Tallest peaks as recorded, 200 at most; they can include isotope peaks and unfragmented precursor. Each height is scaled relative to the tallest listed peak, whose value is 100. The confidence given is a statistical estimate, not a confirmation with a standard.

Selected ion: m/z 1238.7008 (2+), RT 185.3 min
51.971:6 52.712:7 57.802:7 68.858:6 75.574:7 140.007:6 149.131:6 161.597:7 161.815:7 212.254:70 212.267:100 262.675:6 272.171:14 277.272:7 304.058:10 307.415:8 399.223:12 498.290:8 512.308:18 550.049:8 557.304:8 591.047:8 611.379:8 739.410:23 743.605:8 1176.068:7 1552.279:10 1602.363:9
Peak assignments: 272.171 y2 +PR, 739.410 y7, 399.223 b4, 512.308 b5 +L, 611.379 b6 +V
Putative IDs: {"LDVALVQNMPIALVFLPAADIPR": 0.60, "none of these": 0.40}
Precursor neutral mass: 2475.387 Da

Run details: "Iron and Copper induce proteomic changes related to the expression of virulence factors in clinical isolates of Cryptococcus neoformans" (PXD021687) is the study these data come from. Material from Cryptococcus neoformans VNI was analysed. Sample details: strain: clinical isolate 2807 (VNI); material: cytoplasmic protein extract of yeast cells; medium: minimal medium. Proteolytic enzyme: trypsin. Recorded on Q Exactive HF.